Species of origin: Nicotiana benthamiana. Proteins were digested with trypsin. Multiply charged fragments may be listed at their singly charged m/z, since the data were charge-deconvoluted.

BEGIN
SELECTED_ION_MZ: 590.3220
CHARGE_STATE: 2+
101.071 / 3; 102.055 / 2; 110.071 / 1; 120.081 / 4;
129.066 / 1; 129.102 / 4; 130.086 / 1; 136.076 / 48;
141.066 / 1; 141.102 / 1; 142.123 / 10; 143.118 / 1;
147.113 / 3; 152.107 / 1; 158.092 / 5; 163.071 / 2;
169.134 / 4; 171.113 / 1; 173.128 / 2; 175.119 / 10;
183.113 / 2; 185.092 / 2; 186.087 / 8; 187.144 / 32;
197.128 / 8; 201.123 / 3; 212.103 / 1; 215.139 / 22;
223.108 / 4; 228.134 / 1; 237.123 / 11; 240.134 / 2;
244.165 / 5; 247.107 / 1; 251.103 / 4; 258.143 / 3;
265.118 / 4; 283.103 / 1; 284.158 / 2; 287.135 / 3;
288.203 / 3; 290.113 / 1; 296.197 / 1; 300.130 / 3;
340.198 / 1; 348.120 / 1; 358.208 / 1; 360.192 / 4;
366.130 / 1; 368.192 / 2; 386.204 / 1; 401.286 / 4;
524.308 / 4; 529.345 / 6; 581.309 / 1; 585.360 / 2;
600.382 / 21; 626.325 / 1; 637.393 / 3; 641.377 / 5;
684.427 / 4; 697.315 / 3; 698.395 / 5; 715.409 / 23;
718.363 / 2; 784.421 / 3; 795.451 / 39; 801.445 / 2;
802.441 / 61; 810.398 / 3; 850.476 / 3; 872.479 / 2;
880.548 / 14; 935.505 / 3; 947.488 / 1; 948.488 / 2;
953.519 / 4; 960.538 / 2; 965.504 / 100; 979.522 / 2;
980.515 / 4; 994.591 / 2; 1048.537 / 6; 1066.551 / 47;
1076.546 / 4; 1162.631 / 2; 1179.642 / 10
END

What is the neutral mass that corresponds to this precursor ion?
With 1.00728 as the proton mass, (m/z − 1.00728) × 2 = 1178.629 Da.

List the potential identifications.
ITYSDAQLLR
Confidence in the match: near certain

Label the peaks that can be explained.
965.50	y8
802.44	y7
136.08	imm. Y
1066.55	y9
187.14	a2
715.41	y6
215.14	b2
600.38	y5
237.12	internal-TY-CO
1179.64	precursor
175.12	y1
197.13	b2-H2O
529.35	y4
1048.54	y9-H2O
158.09	y1-NH3
360.19	b3-H2O
223.11	internal-YS-CO
401.29	y3
251.10	internal-YS
265.12	internal-TY
288.20	y2
101.07	imm. Q
947.49	y8-H2O
358.21	y6++
366.13	internal-YSD
348.12	internal-YSD-H2O
247.11	internal-TY-H2O

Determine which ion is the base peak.
The peak at m/z 965.504 belongs to y8, i.e. the last 8 residues (YSDAQLLR), charge 1+.

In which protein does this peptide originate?
Uncharacterized protein LOC104245106 (LOC104245106, A0A1U7Y4C8, Nicotiana sylvestris), residues 157 to 166 (not unique: other genes encoding it, 1).